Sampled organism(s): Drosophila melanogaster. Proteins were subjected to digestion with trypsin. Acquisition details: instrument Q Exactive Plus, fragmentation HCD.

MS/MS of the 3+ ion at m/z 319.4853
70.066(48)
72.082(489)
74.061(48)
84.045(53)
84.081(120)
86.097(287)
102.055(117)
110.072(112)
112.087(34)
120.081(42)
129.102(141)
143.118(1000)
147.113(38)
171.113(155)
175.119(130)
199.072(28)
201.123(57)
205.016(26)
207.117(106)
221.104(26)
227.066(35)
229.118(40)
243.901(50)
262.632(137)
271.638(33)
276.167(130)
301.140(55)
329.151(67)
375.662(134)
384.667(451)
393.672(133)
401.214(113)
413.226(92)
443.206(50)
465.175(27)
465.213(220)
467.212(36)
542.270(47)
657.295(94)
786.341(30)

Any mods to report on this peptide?
The answer is no.

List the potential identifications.
AVEDEHTR - 0.99

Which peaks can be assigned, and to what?
imm(V) = 72.082, imm(T) = 74.061, imm(E-H2O) = 84.045, imm(E) = 102.055, imm(H) = 110.072, imm(R-NH3) = 112.087, a(2) = 143.118, b(2) = 171.113, y(1) = 175.119, int(VE-CO) = 201.123, y(3) 2+ = 207.117, int(VE) = 229.118, y(4)-H2O 2+ = 262.632, y(4) 2+ = 271.638, y(2) = 276.167, y(5) 2+ = 329.151, y(6)-H2O 2+ = 384.667, y(6) 2+ = 393.672, y(3) = 413.226, y(7) 2+ = 443.206, y(4) = 542.270, y(5) = 657.295, y(6) = 786.341

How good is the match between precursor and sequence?
Theoretical m/z = 319.4859, thus error = -1.9 ppm.